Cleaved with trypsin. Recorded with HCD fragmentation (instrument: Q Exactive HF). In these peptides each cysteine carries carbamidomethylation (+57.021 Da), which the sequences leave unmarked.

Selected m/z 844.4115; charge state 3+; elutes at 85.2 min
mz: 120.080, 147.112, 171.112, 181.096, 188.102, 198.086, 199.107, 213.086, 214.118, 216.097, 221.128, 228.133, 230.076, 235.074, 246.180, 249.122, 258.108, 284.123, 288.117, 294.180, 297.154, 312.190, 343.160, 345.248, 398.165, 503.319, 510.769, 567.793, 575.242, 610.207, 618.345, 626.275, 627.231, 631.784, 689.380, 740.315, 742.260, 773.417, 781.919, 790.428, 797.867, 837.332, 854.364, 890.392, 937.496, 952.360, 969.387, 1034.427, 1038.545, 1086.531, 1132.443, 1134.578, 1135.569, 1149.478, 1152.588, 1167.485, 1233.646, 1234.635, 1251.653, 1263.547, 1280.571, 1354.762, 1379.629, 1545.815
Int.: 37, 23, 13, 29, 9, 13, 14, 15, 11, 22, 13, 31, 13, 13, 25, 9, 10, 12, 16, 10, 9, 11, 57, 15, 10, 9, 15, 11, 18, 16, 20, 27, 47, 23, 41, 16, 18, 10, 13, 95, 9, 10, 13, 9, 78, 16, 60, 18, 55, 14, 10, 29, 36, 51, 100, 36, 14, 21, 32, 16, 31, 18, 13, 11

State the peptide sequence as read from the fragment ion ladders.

The precursor m/z of 844.4115 at charge 3+ translates to a neutral mass of 2530.213 Da.

y ions, from the C-terminus, starting at water plus a proton (19.018):
y1 147.112: +128.094 = K
y2 246.180: +99.068 = V
y3 345.248: +99.068 = V
y5 503.319: +158.071 = possibly A + S, or G + T
y6 618.345: +115.026 = a gap consistent with D
y7 689.380: +71.035 = A
y8 790.428: +101.048 = T
y9 937.496: +147.068 = F
y10 1038.545: +101.049 = T
y11 1152.588: +114.043 = N
y12 1251.653: +99.065 = V
Gap from the last y ion to MH+: 1279.57 = unidentified residues

Take a proton (1.007) as the start and read the b series from the N-terminus:
b2 228.133: +227.126 = possibly A + R, or L/I + N, or Q + V
b3 343.160: +115.027 = D
b 626.275: +283.115 = possibly P + W
b 740.315: +114.040 = N
b 854.364: +114.049 = N
b 969.387: +115.023 = D
b 1167.485: +198.098 = possibly P + T
b 1280.571: +113.086 = L/I
b 1379.629: +99.058 = V

Putting the steps together: [227.126 Da]D[283.115 Da]NND[198.098 Da]LVNTFTA[115.026 Da][158.071 Da]VVK. This is not a full sequence. L = Leu or Ile.

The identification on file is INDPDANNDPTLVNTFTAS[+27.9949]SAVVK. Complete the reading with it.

227.126 Da is IN, whose residues add up to 227.127.
283.115 Da is PDA, whose residues add up to 283.117.
198.098 Da is PT, whose residues add up to 198.100.
115.026 Da is S[+27.9949], whose residues add up to 115.027.
158.071 Da is SA, whose residues add up to 158.069.
Whole peptide: calculated 2530.219 Da, measured 2530.213.

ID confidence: fairly high, 85%
Other contenders: INDPDANNDPTLVNTFTASS[+27.9949]AVVK (very low, 5%)
Peak identities for the first candidate:
mz,ion
120.080,Imm-F
147.112,y(1)+
171.112,internal-AV
181.096,internal-PT-H2O
188.102,internal-NT-CO
198.086,internal-NT-H2O
199.107,internal-PT
213.086,internal-DP
214.118,internal-VN
216.097,internal-NT
221.128,internal-TF-CO
228.133,b(2)+
230.076,internal-ND
246.180,y(2)+
249.122,internal-TF
284.123,internal-PDA
288.117,internal-TAS[+27.9949]
294.180,internal-PTL-H2O
312.190,internal-PTL
343.160,b(3)+
345.248,y(3)+
398.165,internal-PDAN
503.319,y(5)+
510.769,y(10)-H2O++
567.793,y(11)-H2O++
618.345,y(6)+
626.275,b(6)+
627.231,internal-PDANND
689.380,y(7)+
740.315,b(7)+
781.919,y(15)++
790.428,y(8)+
837.332,b(8)-NH3+
854.364,b(8)+
937.496,y(9)+
952.360,b(9)-NH3+
969.387,b(9)+
1038.545,y(10)+
1086.531,y(21)-NH3++
1134.578,y(11)-H2O+
1135.569,y(11)-NH3+
1149.478,b(11)-H2O+
1152.588,y(11)+
1167.485,b(11)+
1233.646,y(12)-H2O+
1234.635,y(12)-NH3+
1251.653,y(12)+
1263.547,b(12)-NH3+
1280.571,b(12)+
1379.629,b(13)+
1545.815,y(15)-NH3+